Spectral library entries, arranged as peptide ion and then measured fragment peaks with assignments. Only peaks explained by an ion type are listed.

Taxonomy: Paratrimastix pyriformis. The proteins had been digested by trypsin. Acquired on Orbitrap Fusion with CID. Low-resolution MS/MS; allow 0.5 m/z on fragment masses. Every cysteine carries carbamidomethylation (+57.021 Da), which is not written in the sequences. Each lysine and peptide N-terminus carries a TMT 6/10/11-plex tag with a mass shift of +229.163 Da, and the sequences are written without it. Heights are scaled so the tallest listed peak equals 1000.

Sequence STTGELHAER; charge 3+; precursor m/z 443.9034
[157.04,83] (y1-H2O)
[175.08,249] (y1)
[304.18,199] (y2 or y5-H2O^2+)
[313.31,932] (y5^2+)
[375.21,990] (y3)
[376.25,191] (y3 13C)
[437.95,944] (precursor-H2O^3+)
[478.24,424] (b7^2+)
[512.13,811] (y4)
[513.19,252] (y4 13C)
[519.19,104] (b3)
[576.23,160] (b4)
[578.44,251] (b9^2+)
[625.20,199] (y5)
[705.25,1000] (b5)
[706.23,238] (b5 13C)
[818.33,416] (b6)
[819.37,168] (b6 13C)
Chance of being right: 0.99

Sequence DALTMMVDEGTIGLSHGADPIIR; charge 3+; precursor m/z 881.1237
[498.30,1000] (y4)
[499.33,291] (y4 13C)
[529.35,66] (b3)
[568.51,57] (y11^2+)
[630.25,46] (b4)
[675.39,42] (y13^2+)
[741.37,216] (y7)
[742.42,104] (y7 13C)
[744.89,66] (b12-H2O^2+)
[761.41,146] (b5)
[762.52,49] (b5 13C)
[768.54,97] (y15^2+)
[860.52,156] (y8-H2O)
[892.28,109] (b6)
[893.33,53] (b6 13C)
[965.52,204] (y9)
[966.63,140] (y9 13C)
[991.41,152] (b7)
[992.53,92] (b7 13C)
[1063.71,109] (b19-H2O^2+)
[1072.43,570] (b19^2+)
[1078.62,56] (y10)
[1106.52,135] (b8)
[1107.54,115] (b8 13C)
[1135.64,214] (y11)
[1136.60,137] (y11 13C)
[1235.67,72] (b9)
[1236.67,41] (b9 13C)
[1248.80,48] (y12)
[1393.73,65] (b11)
Chance of being right: 0.99

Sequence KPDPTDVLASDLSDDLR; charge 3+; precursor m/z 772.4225
[288.38,117] (y2)
[400.48,1000] (b3^2+)
[403.32,22] (y3)
[556.94,335] (b6^2+)
[605.15,36] (y5)
[606.40,141] (b7^2+)
[662.74,92] (b8^2+)
[698.29,92] (b9^2+)
[718.33,63] (y6)
[742.16,45] (b10^2+)
[799.49,159] (b3 or b11^2+)
[833.28,29] (y7)
[920.27,54] (y8)
[991.42,86] (y9)
[992.42,37] (y9 13C)
[1014.40,125] (b15^2+)
[1104.62,32] (y10)
[1105.57,23] (y10 13C)
[1203.75,55] (y11)
[1204.72,40] (y11 13C)
[1516.82,168] (y14)
[1517.79,193] (y14 13C)
Chance of being right: 0.99